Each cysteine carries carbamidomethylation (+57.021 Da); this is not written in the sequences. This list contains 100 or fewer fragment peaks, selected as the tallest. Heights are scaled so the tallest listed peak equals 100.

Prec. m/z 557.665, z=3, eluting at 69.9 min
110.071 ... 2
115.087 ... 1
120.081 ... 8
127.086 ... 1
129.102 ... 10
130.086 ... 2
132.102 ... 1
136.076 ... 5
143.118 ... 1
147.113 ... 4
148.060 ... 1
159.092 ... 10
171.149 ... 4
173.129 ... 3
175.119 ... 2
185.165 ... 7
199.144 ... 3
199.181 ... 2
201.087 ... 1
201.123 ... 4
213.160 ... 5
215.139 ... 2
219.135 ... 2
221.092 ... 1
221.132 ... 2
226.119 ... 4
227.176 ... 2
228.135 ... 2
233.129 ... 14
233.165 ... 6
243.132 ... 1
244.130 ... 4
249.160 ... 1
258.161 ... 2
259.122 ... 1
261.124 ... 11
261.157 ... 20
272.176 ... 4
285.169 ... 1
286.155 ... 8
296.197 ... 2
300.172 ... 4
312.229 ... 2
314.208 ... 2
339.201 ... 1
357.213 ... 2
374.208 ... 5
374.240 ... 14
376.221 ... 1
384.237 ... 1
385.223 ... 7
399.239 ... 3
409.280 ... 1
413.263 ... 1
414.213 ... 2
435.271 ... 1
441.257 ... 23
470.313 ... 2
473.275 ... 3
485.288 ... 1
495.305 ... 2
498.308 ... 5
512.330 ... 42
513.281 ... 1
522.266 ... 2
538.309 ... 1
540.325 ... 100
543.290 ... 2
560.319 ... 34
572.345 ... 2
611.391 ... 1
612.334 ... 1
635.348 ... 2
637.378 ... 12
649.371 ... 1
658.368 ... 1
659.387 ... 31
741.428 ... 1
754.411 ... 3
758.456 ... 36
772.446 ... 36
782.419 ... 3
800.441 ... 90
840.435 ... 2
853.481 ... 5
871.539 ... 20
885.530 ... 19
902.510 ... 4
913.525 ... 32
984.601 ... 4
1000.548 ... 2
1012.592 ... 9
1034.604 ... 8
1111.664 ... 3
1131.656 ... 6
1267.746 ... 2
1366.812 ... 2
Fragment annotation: 147.113 -> y1+ | 261.157 -> y2+ | 374.240 -> y3+ | 560.319 -> y4+ | 659.387 -> y5+ | 758.456 -> y6+ | 871.539 -> y7+ | 1034.604 -> y8+ | 1131.656 -> y9+ | 285.169 -> b2+ | 384.237 -> b3+ | 441.257 -> b4+ | 221.132 -> b4++ | 540.325 -> b5+ | 637.378 -> b6+ | 800.441 -> b7+ | 913.525 -> b8+ | 1012.592 -> b9+ | 1111.664 -> b10+ | 649.371 -> b11++ | 129.102 -> y1-H2O+ | 130.086 -> y1-NH3+ | 244.130 -> y2-NH3+ | 357.213 -> y3-NH3+ | 543.290 -> y4-NH3+ | 741.428 -> y6-NH3+ | 413.263 -> a4+ | 512.330 -> a5+ | 772.446 -> a7+ | 885.530 -> a8+ | 984.601 -> a9+ | 171.149 -> internal VV-CO | 185.165 -> internal IV-CO | 199.144 -> internal VV | 213.160 -> internal IV | 228.135 -> internal QV | 233.129 -> internal PY-CO | 258.161 -> internal VW-CO | 261.124 -> internal PY | 272.176 -> internal WL-CO | 286.155 -> internal VW | 300.172 -> internal WL | 312.229 -> internal IVV | 374.208 -> internal PYI | 376.221 -> internal YIV | 385.223 -> internal VVW | 399.239 -> internal VWL | 414.213 -> internal WLN | 473.275 -> internal VPYI | 498.308 -> internal IVVW | 513.281 -> internal VWLN | 572.345 -> internal PYIVV | 136.076 -> immonium Y | 159.092 -> immonium W
Ranking:
* RQVGVPYIVVWLNK | 99%
Monoisotopic mass: 1669.9668 Da
Intensity explained: 88%
Measured neutral mass: 1669.973 Da
Termini: one end was not made by the enzyme
Residues the ladder does not order: R1-Q2

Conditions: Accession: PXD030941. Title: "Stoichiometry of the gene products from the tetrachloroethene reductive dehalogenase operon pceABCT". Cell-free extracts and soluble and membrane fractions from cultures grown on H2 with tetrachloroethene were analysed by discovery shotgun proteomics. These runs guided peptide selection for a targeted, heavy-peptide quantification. The protein sample was treated with trypsin for digestion. The experiment used Orbitrap Exploris 480 as its mass spectrometer.